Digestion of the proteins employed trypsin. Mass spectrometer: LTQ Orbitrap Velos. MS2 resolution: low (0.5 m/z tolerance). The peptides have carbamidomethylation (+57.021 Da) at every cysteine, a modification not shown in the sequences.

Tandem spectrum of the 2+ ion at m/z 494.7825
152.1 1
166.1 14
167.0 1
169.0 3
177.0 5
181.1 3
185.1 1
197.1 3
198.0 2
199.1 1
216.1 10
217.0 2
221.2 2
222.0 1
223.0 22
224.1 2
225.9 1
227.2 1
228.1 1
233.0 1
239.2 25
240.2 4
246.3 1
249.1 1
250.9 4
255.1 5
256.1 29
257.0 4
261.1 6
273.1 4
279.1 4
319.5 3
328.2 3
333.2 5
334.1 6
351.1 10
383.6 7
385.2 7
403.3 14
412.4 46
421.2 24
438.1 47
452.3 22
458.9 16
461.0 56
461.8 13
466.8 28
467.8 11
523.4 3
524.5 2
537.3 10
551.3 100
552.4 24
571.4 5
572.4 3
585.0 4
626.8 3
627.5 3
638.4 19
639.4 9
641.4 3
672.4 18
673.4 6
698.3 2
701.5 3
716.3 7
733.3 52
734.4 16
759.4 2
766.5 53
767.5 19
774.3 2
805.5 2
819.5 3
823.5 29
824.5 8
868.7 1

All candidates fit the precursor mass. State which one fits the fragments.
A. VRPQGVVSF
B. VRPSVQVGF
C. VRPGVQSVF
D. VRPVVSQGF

Which one? D, VRPVVSQGF. Count the b and y ions that match: 6 for A, 9 for B, 7 for C and 15 for D.

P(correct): 99%
Peak labels: {"166.1": "y1", "223.0": "y2", "351.1": "y3", "438.1": "y4", "537.3": "y5", "733.3": "y7", "256.1": "b2", "452.3": "b4", "551.3": "b5", "638.4": "b6", "766.5": "b7", "823.5": "b8", "412.4": "b8²⁺", "333.2": "y3-H2O", "334.1": "y3-NH3", "421.2": "y4-NH3", "716.3": "y7-NH3", "239.2": "b2-NH3", "805.5": "b8-H2O", "552.4": "b5 iso1", "639.4": "b6 iso1", "734.4": "y7 iso1", "767.5": "b7 iso1", "824.5": "b8 iso1"}